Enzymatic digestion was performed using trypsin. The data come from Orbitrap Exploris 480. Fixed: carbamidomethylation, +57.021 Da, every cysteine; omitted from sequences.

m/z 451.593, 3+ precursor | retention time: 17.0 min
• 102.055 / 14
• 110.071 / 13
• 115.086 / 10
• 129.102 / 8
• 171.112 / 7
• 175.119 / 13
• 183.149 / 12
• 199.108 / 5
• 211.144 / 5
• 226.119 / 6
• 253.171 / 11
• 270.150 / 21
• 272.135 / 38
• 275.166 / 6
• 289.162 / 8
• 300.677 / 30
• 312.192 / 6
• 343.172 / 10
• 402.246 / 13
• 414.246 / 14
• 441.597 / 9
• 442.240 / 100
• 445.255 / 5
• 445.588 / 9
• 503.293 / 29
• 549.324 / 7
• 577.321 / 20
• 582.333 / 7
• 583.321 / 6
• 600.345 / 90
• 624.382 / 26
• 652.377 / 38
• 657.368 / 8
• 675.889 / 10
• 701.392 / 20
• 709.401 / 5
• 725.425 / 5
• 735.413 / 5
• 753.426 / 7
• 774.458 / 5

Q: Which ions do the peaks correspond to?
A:
175.119 → y1
289.162 → y2
402.246 → y3
503.293 → y4
600.345 → y5
300.677 → y5++
701.392 → y6
272.135 → b2
343.172 → b3
442.240 → b4
270.150 → b5++
652.377 → b6
753.426 → b7
582.333 → y5-H2O
583.321 → y5-NH3
735.413 → b7-H2O
414.246 → a4
624.382 → a6
725.425 → a7
445.588 → parent-H2O+++
171.112 → AV internal
183.149 → PI-CO internal
199.108 → TP internal
211.144 → PI internal
312.192 → PIT internal

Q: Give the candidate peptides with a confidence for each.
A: RN[+0.9840]AVPITPTLNR
Certainty: 0.98
Other contenders: none close

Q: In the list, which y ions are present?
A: y1, y2, y3, y4, y5 and y6.

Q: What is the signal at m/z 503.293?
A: Ion y4 is the peak at m/z 503.293: the last 4 residues (TLNR), charge 1+.